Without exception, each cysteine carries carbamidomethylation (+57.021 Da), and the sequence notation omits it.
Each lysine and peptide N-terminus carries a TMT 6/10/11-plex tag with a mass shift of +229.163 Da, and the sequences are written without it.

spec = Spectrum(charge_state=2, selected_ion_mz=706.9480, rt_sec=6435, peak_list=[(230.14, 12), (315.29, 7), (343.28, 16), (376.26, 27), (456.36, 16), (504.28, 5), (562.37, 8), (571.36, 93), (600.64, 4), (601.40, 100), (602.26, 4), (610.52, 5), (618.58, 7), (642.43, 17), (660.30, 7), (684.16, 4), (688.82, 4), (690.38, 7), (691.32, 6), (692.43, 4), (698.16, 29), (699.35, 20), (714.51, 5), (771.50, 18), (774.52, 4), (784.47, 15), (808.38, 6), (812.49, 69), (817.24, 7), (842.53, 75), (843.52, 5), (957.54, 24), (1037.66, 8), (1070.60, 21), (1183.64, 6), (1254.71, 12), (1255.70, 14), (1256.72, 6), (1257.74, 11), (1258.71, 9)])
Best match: LLDAGLPQK
Confidence: 0.99
Formula: C59[13C]8H115N13[15N]2O17
Monoisotopic mass: 1411.8804 Da
Precursor error: +0.7 ppm
Explained intensity: 77%
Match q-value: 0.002
Protein: Heterogeneous nuclear ribonucleoprotein Q (SYNCRIP, O60506)
Residues: 30-38
Taxon: Homo sapiens
Observed mass: 1411.881 Da
Peptide ends: one end was not made by the enzyme
Order not fixed by the main ion series: none
Peaks accounted for: 315.29 a1+; 343.28 b1+; 376.26 y1+; 456.36 b2+; 504.28 y2+; 571.36 b3+; 601.40 y3+; 602.26 y3+ isotope; 642.43 b4+; 698.16 p-H2O++; 714.51 y4+; 771.50 y5+; 784.47 a6+; 812.49 b6+; 842.53 y6+; 843.52 y6+ isotope; 957.54 y7+; 1037.66 b8+; 1070.60 y8+

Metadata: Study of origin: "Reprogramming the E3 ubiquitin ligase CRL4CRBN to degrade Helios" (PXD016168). The analysed material came from Homo sapiens. The sample: run type: fraction series; strain: Jurkat; material: cells; health: T-cell acute lymphoblastic leukemia cell line; time: 4 hours; tmt channels: vehicle (DMSO) x3, ALV1 1 µM, ALV2 1 µM; fraction: 4. Enzyme used for proteolysis: trypsin. Instrument used: Orbitrap Fusion Lumos. Fragmentation used: CID. The fragment scans are low resolution (about ±0.5 m/z).